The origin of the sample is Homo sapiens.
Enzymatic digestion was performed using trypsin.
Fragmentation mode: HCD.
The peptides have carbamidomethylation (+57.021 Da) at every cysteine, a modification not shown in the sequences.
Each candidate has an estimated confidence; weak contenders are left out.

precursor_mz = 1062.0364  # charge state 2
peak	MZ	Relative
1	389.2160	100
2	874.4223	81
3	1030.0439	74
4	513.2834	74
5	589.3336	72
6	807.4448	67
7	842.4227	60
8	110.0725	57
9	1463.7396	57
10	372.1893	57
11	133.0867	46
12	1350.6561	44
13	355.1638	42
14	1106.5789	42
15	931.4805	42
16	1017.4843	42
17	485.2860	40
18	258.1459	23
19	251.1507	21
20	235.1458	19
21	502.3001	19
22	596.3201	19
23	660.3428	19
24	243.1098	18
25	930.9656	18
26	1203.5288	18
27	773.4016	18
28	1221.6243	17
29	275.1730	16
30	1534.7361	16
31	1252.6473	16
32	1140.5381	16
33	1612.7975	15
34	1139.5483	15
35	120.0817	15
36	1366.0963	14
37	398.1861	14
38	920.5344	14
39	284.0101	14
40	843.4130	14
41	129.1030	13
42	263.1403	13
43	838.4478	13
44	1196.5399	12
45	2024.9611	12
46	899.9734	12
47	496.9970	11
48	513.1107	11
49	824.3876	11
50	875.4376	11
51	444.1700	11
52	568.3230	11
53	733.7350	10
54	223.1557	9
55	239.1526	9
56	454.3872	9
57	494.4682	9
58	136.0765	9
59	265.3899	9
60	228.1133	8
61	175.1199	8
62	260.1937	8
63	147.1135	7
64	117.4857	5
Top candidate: YVLHM[Oxidation]IEDGEIFASINQK
Confidence: firm
Not ruled out: -
PTMs: oxidation on M5
Elemental formula: C95H147N23O30S
Protein: COP9 signalosome complex subunit 3 (COPS3, Q9UNS2)
Location: 337-354
Species: Homo sapiens
Measured neutral mass: 2122.058 Da
Residues whose order the peaks leave open: Y1-V2, G9-E10, F12-A13
Peak identities:
110.0725	immonium H
120.0817	immonium F
129.1030	y(1)-H2O
136.0765	immonium Y
147.1135	y(1)
223.1557	internal-LH-CO
235.1458	a(2)
243.1098	internal-NQ
251.1507	internal-LH
258.1459	y(2)-NH3
263.1403	b(2)
275.1730	y(2)
372.1893	y(3)-NH3
389.2160	y(3)
398.1861	internal-LHM[Oxidation]
485.2860	a(4)
502.3001	y(4)
513.2834	b(4)
589.3336	y(5)
596.3201	b(5)-CH4SO
773.4016	b(6)
807.4448	y(7)
838.4478	b(7)-CH4SO
842.4227	y(15)-CH4SO^2+
874.4223	y(15)^2+
920.5344	y(8)
930.9656	y(16)^2+
1017.4843	b(8)
1106.5789	y(10)
1139.5483	b(10)-CH4SO
1203.5288	b(10)
1221.6243	y(11)
1350.6561	y(12)
1463.7396	y(13)
1534.7361	b(13)